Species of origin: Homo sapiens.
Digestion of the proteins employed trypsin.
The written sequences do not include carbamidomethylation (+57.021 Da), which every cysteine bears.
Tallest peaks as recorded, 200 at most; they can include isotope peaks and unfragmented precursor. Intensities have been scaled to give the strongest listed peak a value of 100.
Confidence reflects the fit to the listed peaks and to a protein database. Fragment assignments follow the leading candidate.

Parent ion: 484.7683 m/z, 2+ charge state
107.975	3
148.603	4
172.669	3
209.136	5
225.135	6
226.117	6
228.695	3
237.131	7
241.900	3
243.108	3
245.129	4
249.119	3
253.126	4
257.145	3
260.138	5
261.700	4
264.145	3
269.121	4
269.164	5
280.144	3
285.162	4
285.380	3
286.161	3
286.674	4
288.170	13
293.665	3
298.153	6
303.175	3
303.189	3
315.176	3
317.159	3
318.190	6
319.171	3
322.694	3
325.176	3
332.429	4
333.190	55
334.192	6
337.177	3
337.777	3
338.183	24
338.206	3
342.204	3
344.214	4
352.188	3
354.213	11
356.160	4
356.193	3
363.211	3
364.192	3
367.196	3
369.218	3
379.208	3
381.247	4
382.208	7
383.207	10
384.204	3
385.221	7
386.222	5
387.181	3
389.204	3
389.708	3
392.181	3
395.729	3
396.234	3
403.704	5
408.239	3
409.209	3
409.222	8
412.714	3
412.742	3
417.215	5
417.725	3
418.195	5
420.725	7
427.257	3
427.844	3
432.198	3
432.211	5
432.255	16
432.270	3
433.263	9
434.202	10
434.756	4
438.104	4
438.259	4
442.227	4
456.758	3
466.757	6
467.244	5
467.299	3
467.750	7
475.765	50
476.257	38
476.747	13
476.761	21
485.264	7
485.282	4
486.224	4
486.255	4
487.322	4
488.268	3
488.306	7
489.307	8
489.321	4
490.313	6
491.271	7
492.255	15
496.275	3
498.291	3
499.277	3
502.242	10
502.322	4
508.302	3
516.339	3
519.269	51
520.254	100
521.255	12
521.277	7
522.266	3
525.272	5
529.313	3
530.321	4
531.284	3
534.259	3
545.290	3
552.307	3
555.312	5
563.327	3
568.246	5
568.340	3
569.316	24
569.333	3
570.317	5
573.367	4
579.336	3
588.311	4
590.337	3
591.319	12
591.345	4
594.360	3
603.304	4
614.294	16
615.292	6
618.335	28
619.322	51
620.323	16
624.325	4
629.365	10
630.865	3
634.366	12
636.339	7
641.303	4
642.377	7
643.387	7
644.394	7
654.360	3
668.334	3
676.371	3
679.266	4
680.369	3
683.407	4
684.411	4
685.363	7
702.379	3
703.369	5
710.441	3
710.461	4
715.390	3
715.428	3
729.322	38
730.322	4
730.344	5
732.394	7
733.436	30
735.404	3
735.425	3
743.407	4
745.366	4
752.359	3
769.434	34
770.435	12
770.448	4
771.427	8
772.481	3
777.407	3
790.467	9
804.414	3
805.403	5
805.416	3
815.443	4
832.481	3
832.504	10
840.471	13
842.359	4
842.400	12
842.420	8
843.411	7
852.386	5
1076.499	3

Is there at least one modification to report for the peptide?
Nope.

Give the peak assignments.
mz,ion
520.254,b5-NH3+
333.190,y2+
619.322,b6-NH3+
519.269,b5-H2O+
475.765,parent-H2O++
476.257,parent-NH3++
769.434,y6+
618.335,b6-H2O+
569.316,y4+
338.183,int(SLH)
476.761,parent-NH3++ isotope
620.323,b6-NH3+ isotope
432.255,y3+
840.471,y7+
770.435,y6+ isotope
521.255,b5-NH3+ isotope
237.131,int(HV)
636.339,b6+
382.208,b4-H2O+
385.221,y6++
334.192,y2+ isotope
570.317,y4+ isotope
260.138,b5-H2O++
209.136,int(HV-CO)
805.403,b7-NH3+
269.121,b3-H2O+
285.162,y4++
804.414,b7-H2O+

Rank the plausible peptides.
QASLHVWK (prob. 95%)

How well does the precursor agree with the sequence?
From the calculated m/z, 484.7693, an error of -2.0 ppm follows.

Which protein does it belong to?
Stalled ribosome sensor GCN1 (GCN1, Q92616), residues 1902 to 1909.